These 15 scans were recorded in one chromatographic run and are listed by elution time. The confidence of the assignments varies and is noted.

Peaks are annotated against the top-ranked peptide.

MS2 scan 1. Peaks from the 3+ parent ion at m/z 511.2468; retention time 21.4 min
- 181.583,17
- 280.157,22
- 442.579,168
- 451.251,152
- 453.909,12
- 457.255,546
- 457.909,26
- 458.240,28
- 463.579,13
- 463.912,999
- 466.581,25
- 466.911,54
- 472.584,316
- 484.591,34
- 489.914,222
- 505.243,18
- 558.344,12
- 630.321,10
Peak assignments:
280.157	y4²⁺
558.344	b3
630.321	b9-H3PO4²⁺
489.914	precursor-CH4SO³⁺
505.243	precursor-H2O³⁺
Peptide: (tmt)-SIQM(ox)TS(ph)NNRR (65%); alternatively (tmt)-SIQM(ox)T(ph)SNNRR (20%)

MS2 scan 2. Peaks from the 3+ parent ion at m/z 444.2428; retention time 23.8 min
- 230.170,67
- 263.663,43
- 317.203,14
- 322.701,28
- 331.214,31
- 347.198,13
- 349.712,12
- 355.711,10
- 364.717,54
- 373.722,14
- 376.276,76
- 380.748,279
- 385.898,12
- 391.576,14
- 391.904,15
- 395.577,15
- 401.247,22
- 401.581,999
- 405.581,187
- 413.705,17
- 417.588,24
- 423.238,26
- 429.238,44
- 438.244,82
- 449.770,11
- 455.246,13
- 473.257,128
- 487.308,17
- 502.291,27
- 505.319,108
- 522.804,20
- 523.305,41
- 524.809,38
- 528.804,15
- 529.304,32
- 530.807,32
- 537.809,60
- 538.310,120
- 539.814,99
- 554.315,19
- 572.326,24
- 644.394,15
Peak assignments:
376.276	y1
505.319	y2
331.214	y3²⁺
380.748	y4²⁺
317.203	b1
413.705	b5²⁺
487.308	y2-H2O
644.394	y3-NH3
322.701	y3-NH3²⁺
455.246	y5-H2O²⁺
473.257	b3-H3PO4
572.326	b4-H3PO4
364.717	b5-H3PO4²⁺
429.238	b6-H3PO4²⁺
438.244	precursor-H2O³⁺
230.170	tag ion
Peptide: (tmt)-SSS(ph)VREK(tmt) (55%); alternatively (tmt)-SS(ph)SVREK(tmt) (40%)

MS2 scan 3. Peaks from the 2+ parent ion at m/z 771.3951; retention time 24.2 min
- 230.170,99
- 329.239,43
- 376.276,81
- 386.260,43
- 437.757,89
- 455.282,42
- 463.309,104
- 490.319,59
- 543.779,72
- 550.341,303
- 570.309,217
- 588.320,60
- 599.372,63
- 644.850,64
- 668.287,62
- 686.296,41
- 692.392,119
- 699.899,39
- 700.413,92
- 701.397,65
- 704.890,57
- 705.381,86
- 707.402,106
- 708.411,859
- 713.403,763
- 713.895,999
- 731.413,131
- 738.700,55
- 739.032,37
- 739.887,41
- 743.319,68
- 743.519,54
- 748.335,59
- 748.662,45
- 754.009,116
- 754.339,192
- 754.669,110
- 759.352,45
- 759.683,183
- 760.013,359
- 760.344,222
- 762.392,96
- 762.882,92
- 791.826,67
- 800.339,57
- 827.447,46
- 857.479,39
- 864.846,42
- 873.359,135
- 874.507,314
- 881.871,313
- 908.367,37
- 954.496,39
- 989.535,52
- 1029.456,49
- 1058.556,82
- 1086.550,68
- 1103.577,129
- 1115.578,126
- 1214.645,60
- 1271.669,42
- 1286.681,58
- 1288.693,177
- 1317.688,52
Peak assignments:
376.276	y1
490.319	y2
874.507	y5
437.757	y5²⁺
989.535	y6
329.239	b1
386.260	b2
668.287	b4
857.479	y5-NH3
1058.556	y7-H3PO4
1115.578	y8-H3PO4
455.282	b3-H3PO4
570.309	b4-H3PO4
954.496	b7-H3PO4
762.392	precursor-H2O²⁺
762.882	precursor-NH3²⁺
230.170	tag ion
Peptide: (tmt)-VGS(ph)DNNRNK(tmt) (99%)
Matched intensity: 18%
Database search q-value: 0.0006

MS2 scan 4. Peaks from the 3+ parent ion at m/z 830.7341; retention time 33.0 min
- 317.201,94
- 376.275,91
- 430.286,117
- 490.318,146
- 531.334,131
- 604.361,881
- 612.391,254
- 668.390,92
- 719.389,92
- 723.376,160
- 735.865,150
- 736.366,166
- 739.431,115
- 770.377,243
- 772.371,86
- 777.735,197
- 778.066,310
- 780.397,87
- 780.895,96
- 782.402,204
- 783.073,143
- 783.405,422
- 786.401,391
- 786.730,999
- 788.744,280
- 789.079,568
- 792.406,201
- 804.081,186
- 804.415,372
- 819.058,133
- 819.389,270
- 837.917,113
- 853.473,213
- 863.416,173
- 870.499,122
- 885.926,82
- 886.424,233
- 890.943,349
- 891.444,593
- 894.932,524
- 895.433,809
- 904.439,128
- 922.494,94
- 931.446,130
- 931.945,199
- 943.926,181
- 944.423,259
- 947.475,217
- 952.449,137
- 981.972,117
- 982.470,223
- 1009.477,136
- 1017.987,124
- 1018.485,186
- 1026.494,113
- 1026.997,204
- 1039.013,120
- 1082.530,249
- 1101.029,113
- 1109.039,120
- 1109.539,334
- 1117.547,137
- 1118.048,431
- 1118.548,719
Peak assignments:
376.275	y1
490.318	y2
604.361	y3
719.389	y4
947.475	y6
735.865	y10²⁺
317.201	b1
430.286	b2
531.334	b3
668.390	b4
739.431	b5
853.473	b6
772.371	b11²⁺
943.926	b14²⁺
770.377	y11-H3PO4²⁺
931.446	y14-H3PO4²⁺
981.972	y15-H3PO4²⁺
922.494	b7-H3PO4
723.376	b11-H3PO4²⁺
780.397	b12-H3PO4²⁺
894.932	b14-H3PO4²⁺
736.366	y10²⁺ M+1
780.895	b12-H3PO4²⁺ M+1
895.433	b14-H3PO4²⁺ M+1
931.945	y14-H3PO4²⁺ M+1
944.423	b14²⁺ M+1
982.470	y15-H3PO4²⁺ M+1
Peptide: (tmt)-SLTHANS(ph)RTHENNDNNK(tmt) (85%); alternatively (tmt)-SLTHANSRT(ph)HENNDNNK(tmt) (15%)
Matched intensity: 37%
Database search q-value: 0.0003

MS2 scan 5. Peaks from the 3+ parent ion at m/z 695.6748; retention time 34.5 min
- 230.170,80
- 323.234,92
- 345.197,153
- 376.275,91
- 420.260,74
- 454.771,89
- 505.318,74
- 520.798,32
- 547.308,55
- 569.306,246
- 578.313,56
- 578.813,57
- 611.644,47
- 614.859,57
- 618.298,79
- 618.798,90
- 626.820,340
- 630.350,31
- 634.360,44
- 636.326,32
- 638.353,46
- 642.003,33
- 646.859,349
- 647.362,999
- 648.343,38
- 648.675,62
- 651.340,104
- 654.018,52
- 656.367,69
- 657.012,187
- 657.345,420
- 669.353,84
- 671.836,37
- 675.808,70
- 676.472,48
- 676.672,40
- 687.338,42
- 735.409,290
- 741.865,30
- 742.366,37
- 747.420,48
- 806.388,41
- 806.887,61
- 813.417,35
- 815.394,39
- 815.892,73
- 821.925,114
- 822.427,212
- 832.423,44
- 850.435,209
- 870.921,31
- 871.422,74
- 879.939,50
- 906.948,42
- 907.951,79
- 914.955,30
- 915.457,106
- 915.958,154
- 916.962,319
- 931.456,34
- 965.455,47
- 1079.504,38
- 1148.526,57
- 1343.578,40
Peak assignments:
376.275	y1
505.318	y2
634.360	y3
735.409	y4
850.435	y5
965.455	y6
1079.504	y7
870.921	y10²⁺
345.197	b1
420.260	b3²⁺
618.298	b6²⁺
675.808	b7²⁺
832.423	y5-H2O
1148.526	y8-H3PO4
821.925	y10-H3PO4²⁺
454.771	b4-H3PO4²⁺
569.306	b6-H3PO4²⁺
626.820	b7-H3PO4²⁺
741.865	b9-H3PO4²⁺
806.388	b10-H3PO4²⁺
230.170	tag ion
618.798	b6²⁺ M+1
742.366	b9-H3PO4²⁺ M+1
806.887	b10-H3PO4²⁺ M+1
822.427	y10-H3PO4²⁺ M+1
Peptide: (tmt)-DK(tmt)HS(ph)NDDTEEK(tmt) (99%)
Matched intensity: 39%
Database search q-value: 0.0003

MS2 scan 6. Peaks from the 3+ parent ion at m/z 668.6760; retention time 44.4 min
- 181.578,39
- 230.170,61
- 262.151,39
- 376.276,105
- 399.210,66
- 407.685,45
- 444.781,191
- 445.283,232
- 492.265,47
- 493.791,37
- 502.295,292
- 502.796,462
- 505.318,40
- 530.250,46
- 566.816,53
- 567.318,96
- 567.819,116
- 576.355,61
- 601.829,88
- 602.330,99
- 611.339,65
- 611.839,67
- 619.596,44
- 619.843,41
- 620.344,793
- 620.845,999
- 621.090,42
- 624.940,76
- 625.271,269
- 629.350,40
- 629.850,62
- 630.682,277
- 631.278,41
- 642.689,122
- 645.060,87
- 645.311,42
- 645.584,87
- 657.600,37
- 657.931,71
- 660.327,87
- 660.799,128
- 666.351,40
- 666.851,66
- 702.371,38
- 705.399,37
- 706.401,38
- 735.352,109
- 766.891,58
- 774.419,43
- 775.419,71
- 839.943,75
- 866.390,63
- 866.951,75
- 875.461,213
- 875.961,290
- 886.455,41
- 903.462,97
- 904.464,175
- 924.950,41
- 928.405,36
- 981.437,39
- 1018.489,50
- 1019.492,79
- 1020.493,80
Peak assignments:
376.276	y1
505.318	y2
576.355	y3
705.399	y4
444.781	b4²⁺
502.295	b5²⁺
566.816	b6²⁺
774.419	y5-H3PO4
903.462	y6-H3PO4
1018.489	y7-H3PO4
230.170	tag ion
Peptide: (tmt)-SVK(tmt)DDES(ph)EAEK(tmt) (90%)
Matched intensity: 14%
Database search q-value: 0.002

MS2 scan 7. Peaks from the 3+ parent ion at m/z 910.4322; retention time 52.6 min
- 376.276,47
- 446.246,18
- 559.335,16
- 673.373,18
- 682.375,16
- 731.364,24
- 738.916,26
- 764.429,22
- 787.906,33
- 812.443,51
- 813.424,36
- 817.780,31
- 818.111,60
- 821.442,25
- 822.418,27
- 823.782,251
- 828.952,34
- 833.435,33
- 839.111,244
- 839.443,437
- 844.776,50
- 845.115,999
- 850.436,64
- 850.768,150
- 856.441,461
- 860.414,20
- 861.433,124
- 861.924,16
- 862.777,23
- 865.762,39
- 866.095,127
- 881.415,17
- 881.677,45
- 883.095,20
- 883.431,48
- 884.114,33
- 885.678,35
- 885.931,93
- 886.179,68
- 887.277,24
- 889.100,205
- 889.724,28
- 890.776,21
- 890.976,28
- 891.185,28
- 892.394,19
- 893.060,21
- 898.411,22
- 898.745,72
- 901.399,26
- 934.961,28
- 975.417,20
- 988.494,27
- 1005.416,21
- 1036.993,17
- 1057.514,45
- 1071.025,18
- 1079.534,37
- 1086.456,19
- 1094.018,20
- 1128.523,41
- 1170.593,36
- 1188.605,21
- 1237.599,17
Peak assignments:
376.276	y1
975.417	y6
731.364	y8²⁺
787.906	y9²⁺
446.246	b2
559.335	b3
673.373	b4
988.494	b7
813.424	b10²⁺
934.961	b12²⁺
1036.993	b14²⁺
1094.018	b15²⁺
1086.456	y7-H2O
682.375	y8-H3PO4²⁺
738.916	y9-H3PO4²⁺
822.418	y10-H3PO4²⁺
856.441	b6-H2O
1057.514	b8-H3PO4
1170.593	b9-H3PO4
764.429	b10-H3PO4²⁺
828.952	b11-H3PO4²⁺
1128.523	b16-H3PO4²⁺
889.100	precursor-CH4SO³⁺
Peptide: (tmt)-SELNSNNS(ph)IK(tmt)ENGM(ox)NS(ph)K(tmt) (98%)
Matched intensity: 26%
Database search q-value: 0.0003

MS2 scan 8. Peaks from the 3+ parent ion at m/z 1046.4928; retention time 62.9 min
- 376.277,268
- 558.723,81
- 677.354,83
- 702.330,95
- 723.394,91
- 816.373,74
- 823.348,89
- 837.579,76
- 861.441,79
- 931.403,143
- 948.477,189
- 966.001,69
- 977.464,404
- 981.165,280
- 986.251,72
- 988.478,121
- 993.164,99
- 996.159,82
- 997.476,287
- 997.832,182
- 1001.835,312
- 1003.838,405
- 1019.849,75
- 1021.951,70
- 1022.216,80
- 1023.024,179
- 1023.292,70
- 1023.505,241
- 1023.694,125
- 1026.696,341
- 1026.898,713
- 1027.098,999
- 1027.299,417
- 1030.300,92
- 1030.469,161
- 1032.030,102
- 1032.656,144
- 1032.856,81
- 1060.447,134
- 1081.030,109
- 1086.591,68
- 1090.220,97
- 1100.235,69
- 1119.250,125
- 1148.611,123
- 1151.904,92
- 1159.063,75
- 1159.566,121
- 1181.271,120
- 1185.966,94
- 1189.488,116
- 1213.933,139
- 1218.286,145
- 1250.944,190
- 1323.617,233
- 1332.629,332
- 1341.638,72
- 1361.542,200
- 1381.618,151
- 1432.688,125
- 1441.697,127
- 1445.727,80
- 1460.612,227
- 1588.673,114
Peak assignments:
376.277	y1
723.394	y4
677.354	b4
977.464	b7
1332.629	b10
1445.727	b11
1081.030	b18²⁺
1381.618	b23²⁺
1189.488	y9-NH3
1032.030	y17-H3PO4²⁺
1159.063	b20-H3PO4²⁺
1159.566	b20-H3PO4²⁺ M+1
Peptide: (tmt)-STMQGQDNIQINSERATGS(ph)SMTDK(tmt) (30%); alternatively (tmt)-STMQGQDNIQINSERATGSS(ph)MTDK(tmt) (25%); alternatively (tmt)-STMQGQDNIQINS(ph)ERATGSSMTDK(tmt) (20%); alternatively (tmt)-STMQGQDNIQINSERAT(ph)GSSMTDK(tmt) (15%)

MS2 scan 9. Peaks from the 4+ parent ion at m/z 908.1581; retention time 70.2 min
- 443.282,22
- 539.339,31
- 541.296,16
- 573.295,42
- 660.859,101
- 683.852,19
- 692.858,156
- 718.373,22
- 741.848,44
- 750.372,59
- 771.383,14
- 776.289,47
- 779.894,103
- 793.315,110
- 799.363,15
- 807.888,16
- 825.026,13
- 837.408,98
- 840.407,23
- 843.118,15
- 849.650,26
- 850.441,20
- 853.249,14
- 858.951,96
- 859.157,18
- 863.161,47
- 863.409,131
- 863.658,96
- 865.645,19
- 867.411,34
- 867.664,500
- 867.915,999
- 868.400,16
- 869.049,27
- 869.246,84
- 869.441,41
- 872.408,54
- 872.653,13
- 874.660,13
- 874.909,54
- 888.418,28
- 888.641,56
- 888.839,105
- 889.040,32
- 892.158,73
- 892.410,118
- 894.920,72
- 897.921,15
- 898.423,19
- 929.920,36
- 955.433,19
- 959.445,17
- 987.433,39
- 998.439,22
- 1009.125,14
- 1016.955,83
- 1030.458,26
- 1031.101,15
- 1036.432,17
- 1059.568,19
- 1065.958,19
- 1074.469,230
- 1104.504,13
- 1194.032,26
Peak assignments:
539.339	y2
573.295	y7²⁺
741.848	y10²⁺
799.363	y11²⁺
1036.432	y15²⁺
443.282	b2
1059.568	b7
779.894	b11²⁺
837.408	b12²⁺
894.920	b13²⁺
959.445	b14²⁺
1016.955	b15²⁺
1074.469	b16²⁺
1031.101	b24³⁺
541.296	y7-CH4SO²⁺
692.858	y10-H3PO4²⁺
750.372	y11-H3PO4²⁺
807.888	y12-H3PO4²⁺
872.408	y13-H3PO4²⁺
929.920	y14-H3PO4²⁺
987.433	y15-H3PO4²⁺
771.383	b11-NH3²⁺
1065.958	b16-NH3²⁺
1194.032	b19-H3PO4²⁺
892.158	precursor-CH4SO⁴⁺
892.410	precursor-CH4SO⁴⁺ M+1
Peptide: (tmt)-NVPLYNERNNDDDEDDGIS(ph)STM(ox)RDYK(tmt) (80%); alternatively (tmt)-NVPLYNERNNDDDEDDGISS(ph)TM(ox)RDYK(tmt) (5%)

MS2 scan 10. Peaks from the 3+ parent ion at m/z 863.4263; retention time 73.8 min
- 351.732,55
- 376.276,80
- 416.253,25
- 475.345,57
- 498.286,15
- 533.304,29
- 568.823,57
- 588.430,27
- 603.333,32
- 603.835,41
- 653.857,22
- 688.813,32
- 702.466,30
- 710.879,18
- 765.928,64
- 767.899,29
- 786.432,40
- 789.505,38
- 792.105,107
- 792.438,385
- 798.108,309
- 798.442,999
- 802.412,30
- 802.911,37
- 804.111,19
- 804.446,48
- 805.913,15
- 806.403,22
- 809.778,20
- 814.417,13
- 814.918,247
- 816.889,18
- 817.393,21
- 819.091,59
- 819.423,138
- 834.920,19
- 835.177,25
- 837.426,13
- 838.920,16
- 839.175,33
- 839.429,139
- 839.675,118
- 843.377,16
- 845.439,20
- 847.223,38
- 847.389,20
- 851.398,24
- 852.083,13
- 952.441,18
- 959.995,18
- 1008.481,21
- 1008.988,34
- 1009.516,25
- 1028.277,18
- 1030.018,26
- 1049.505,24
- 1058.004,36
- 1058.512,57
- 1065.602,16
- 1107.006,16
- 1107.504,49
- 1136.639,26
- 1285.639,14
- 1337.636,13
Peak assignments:
376.276	y1
475.345	y2
588.430	y3
789.505	y5
1285.639	y9
351.732	b2²⁺
416.253	b3²⁺
1065.602	b5
533.304	b5²⁺
1136.639	b6
568.823	b6²⁺
816.889	b10²⁺
1107.006	b15²⁺
952.441	y15-H3PO4²⁺
603.333	b7-H3PO4²⁺
653.857	b8-H3PO4²⁺
710.879	b9-H3PO4²⁺
767.899	b10-H3PO4²⁺
851.398	b11-H3PO4²⁺
1008.481	b14-H3PO4²⁺
603.835	b7-H3PO4²⁺ M+1
817.393	b10²⁺ M+1
1008.988	b14-H3PO4²⁺ M+1
Peptide: (tmt)-K(tmt)DEYAAS(ph)TNNS(ph)SNLVK(tmt) (95%)
Matched intensity: 18%
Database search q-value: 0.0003

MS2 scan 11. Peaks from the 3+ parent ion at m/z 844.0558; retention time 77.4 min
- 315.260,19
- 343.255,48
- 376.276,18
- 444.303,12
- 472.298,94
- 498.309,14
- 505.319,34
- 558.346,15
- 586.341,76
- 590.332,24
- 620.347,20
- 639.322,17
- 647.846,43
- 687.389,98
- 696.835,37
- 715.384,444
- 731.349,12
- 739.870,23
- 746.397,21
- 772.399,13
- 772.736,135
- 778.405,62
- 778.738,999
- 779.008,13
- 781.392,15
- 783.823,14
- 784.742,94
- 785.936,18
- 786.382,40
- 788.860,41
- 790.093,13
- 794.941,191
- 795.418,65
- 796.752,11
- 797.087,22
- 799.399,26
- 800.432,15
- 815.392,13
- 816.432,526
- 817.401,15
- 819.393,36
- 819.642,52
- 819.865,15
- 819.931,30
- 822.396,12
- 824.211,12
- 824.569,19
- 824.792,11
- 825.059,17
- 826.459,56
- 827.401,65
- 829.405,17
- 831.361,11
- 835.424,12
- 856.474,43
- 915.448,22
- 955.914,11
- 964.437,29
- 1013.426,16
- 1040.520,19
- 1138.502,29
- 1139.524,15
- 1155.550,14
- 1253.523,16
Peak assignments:
376.276	y1
505.319	y2
620.347	y3
856.474	y5
1138.502	y7
1253.523	y8
498.309	b4²⁺
639.322	b6²⁺
696.835	b7²⁺
955.914	b11²⁺
1013.426	b12²⁺
1040.520	y7-H3PO4
1155.550	y8-H3PO4
590.332	b6-H3PO4²⁺
647.846	b7-H3PO4²⁺
731.349	b8-H3PO4²⁺
788.860	b9-H3PO4²⁺
964.437	b12-H3PO4²⁺
Peptide: (tmt)-NFK(tmt)FS(ph)DDS(ph)DHVDEK(tmt) (90%)
Matched intensity: 11%
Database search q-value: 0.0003

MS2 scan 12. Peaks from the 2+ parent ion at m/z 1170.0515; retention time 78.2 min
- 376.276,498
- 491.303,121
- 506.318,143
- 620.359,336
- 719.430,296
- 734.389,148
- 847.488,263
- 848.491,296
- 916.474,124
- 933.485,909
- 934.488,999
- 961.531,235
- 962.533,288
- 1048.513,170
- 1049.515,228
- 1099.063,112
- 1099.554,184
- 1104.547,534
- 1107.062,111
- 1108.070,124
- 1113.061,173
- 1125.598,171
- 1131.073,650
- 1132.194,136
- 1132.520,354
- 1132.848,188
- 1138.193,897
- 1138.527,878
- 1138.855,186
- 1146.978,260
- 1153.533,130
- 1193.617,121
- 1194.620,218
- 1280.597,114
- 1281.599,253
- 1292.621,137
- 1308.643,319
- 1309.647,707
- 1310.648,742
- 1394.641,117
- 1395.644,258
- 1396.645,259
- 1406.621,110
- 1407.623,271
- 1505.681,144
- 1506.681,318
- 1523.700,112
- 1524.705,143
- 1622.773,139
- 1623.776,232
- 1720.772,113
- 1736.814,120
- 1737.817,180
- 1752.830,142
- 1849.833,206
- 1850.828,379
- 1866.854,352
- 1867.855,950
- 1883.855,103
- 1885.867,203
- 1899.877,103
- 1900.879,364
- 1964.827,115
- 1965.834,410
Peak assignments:
376.276	y1
491.303	y2
734.389	y4
933.485	y6
1048.513	y7
506.318	b2
620.359	b3
719.430	b4
847.488	b5
961.531	b6
1406.621	b9
1280.597	y9-H3PO4
1394.641	y10-H3PO4
1193.617	b8-H3PO4
1308.643	b9-H3PO4
934.488	y6 M+1
Peptide: (tmt)-IYNVQNYS(ph)DAQNEDK(tmt) (99%)
Matched intensity: 26%
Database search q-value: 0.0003

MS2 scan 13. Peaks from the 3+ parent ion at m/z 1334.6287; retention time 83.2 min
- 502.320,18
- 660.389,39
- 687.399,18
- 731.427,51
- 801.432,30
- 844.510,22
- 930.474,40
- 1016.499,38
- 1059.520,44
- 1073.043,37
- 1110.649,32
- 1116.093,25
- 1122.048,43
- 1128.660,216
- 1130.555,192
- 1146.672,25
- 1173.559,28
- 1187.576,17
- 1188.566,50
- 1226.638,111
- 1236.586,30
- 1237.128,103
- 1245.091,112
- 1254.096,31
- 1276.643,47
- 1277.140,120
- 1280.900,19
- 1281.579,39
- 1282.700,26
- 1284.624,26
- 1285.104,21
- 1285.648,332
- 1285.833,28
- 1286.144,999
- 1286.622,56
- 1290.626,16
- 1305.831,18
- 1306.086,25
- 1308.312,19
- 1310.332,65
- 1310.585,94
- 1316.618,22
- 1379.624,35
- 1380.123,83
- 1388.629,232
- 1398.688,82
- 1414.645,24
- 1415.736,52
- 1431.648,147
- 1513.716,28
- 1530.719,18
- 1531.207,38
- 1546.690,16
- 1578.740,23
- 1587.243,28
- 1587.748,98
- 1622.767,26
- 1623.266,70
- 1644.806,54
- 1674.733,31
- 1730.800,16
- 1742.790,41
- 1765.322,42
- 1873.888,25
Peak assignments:
1226.638	y11
1398.688	y13
1513.716	y14
1742.790	y16
801.432	b5
930.474	b6
1059.520	b7
1188.566	b8
1316.618	b9
1431.648	b10
1674.733	b12
1016.499	b13²⁺
1073.043	b14²⁺
1130.555	b15²⁺
1187.576	b16²⁺
1245.091	b17²⁺
1388.629	b20²⁺
1587.243	b25²⁺
1622.767	b26²⁺
502.320	y3-H3PO4
660.389	y5-H3PO4
731.427	y6-H3PO4
844.510	y7-H3PO4
1128.660	y11-H3PO4
1415.736	y14-H3PO4
1644.806	y16-H3PO4
1237.128	y21-H3PO4²⁺
1122.048	b15-NH3²⁺
1236.586	b17-NH3²⁺
1379.624	b20-H2O²⁺
1380.123	b20-NH3²⁺
1578.740	b25-NH3²⁺
1587.748	b25²⁺ M+1
1623.266	b26²⁺ M+1
Peptide: (tmt)-NINTEEEEQDNEK(tmt)IDNDDGDGGGLIAGTGS(ph)K(tmt) (85%); alternatively (tmt)-NINTEEEEQDNEK(tmt)IDNDDGDGGGLIAGT(ph)GSK(tmt) (10%)
Matched intensity: 50%

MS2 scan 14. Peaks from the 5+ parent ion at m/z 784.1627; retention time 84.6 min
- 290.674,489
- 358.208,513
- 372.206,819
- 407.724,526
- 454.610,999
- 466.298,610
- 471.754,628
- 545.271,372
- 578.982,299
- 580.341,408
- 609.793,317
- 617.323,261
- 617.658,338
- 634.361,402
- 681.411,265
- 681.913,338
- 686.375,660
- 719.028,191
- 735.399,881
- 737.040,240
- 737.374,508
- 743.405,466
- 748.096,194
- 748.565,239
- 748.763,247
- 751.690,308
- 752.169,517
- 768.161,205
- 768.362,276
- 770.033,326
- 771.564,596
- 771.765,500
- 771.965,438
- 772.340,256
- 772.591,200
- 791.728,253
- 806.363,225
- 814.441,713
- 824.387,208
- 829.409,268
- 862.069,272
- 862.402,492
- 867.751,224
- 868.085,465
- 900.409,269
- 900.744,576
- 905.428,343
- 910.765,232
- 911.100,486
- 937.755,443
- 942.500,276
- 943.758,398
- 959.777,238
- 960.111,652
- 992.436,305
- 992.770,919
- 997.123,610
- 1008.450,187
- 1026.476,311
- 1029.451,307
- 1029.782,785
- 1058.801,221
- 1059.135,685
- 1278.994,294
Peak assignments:
634.361	y3
681.411	y7²⁺
454.610	y7³⁺
578.982	y10³⁺
617.323	y11³⁺
862.069	y16³⁺
900.409	y17³⁺
992.436	y19³⁺
1058.801	y21³⁺
466.298	b2
580.341	b3
290.674	b3²⁺
743.405	b4
372.206	b4²⁺
814.441	b5
407.724	b5²⁺
942.500	b6
471.754	b6²⁺
545.271	b7²⁺
609.793	b8²⁺
617.658	y11³⁺ M+1
681.913	y7²⁺ M+1
862.402	y16³⁺ M+1
900.744	y17³⁺ M+1
992.770	y19³⁺ M+1
1059.135	y21³⁺ M+1
Peptide: (tmt)-VHNYAQM(ox)EDNY(ph)FETDEEDK(tmt)RVDEEK(tmt) (55%); alternatively (tmt)-VHNYAQM(ox)EDNYFET(ph)DEEDK(tmt)RVDEEK(tmt) (40%)

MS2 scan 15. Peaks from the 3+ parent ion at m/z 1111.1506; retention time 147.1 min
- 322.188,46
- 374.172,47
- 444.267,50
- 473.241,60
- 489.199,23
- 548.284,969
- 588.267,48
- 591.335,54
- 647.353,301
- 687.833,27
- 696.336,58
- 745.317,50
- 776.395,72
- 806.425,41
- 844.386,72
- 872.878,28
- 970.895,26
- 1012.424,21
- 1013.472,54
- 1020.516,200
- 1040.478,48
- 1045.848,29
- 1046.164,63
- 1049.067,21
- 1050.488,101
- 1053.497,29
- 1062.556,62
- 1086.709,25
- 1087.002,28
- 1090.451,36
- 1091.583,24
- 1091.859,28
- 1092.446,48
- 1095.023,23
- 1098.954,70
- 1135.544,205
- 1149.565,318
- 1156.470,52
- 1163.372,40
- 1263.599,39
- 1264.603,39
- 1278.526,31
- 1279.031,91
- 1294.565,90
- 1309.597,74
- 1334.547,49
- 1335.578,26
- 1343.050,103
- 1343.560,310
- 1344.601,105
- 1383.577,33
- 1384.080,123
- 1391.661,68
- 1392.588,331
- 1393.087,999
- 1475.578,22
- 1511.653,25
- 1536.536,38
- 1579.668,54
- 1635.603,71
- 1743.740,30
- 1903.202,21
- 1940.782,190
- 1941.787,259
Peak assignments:
322.188	y2
548.284	y4
647.353	y5
776.395	y6
1020.516	y8
1135.544	y9
1263.599	y10
1391.661	y11
696.336	y11²⁺
444.267	b2
591.335	b3
806.425	b5
1050.488	b7
1149.565	b8
1309.597	b9
1511.653	b11
1940.782	b14
1743.740	b13-H3PO4
374.172	int(PFE)
473.241	int(PFEV)
489.199	int(DPFE)
1264.603	y10 M+1
1941.787	b14 M+1
Peptide: (tmt)-DVFTNDEVC(cam)SDS(ph)YVQQDPFEVPEFR (80%); alternatively (tmt)-DVFTNDEVC(cam)SDSY(ph)VQQDPFEVPEFR (15%); alternatively (tmt)-DVFTNDEVC(cam)S(ph)DSYVQQDPFEVPEFR (5%)

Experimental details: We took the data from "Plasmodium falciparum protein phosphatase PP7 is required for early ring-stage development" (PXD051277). Sampled organism(s): Plasmodium falciparum 3D7. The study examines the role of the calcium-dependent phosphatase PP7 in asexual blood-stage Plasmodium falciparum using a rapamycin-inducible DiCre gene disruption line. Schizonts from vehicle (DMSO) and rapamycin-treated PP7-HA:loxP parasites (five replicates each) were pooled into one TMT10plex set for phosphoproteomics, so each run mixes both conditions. The protein sample was treated with trypsin for digestion. Fragmentation by CID; spectra measured on Orbitrap Eclipse.